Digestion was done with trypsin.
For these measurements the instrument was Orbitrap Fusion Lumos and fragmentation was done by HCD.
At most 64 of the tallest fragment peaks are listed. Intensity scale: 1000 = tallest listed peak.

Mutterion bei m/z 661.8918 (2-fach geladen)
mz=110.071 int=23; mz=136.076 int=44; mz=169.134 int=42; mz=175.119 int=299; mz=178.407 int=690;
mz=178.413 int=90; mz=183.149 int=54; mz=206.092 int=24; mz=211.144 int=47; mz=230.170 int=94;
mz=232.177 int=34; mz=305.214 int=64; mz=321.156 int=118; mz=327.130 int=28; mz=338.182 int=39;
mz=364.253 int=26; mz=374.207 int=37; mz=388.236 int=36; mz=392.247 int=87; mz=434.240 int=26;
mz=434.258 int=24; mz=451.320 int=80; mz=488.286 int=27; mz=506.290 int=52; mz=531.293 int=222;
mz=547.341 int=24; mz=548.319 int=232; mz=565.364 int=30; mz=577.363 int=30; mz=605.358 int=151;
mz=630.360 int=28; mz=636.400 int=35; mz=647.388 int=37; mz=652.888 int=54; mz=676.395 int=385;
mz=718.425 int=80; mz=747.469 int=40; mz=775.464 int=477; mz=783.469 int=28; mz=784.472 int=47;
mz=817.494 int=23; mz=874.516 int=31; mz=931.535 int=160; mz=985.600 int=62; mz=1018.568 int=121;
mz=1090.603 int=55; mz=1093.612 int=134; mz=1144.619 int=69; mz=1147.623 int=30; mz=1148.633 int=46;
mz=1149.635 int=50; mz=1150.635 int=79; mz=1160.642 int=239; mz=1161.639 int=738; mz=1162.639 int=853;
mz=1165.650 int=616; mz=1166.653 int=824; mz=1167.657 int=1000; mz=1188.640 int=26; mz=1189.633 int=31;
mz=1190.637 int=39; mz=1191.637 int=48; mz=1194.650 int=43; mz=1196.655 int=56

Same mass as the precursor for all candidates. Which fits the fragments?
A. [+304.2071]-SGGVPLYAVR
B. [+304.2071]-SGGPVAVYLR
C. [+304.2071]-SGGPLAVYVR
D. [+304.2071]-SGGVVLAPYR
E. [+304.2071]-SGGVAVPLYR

The answer is E, [+304.2071]-SGGVAVPLYR. Matching b and y ions: 8 for A, 6 for B, 6 for C, 10 for D and 14 for E.

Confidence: 99%
Labelled peaks: 136.08 Y immonium | 175.12 y1 | 305.21 cleaved tag | 321.16 y2-NH3 | 338.18 y2 | 364.25 a1 | 374.21 internal PLY | 392.25 b1 | 434.24 y3-NH3 | 506.29 b3 | 531.29 y4-NH3 | 548.32 y4 | 577.36 a4 | 605.36 b4 | 630.36 y5-NH3 | 647.39 y5 | 652.89 p-H2O++ | 676.40 b5 | 718.43 y6 | 747.47 a6 | 775.46 b6 | 817.49 y7 | 874.52 y8 | 931.54 y9 | 985.60 b8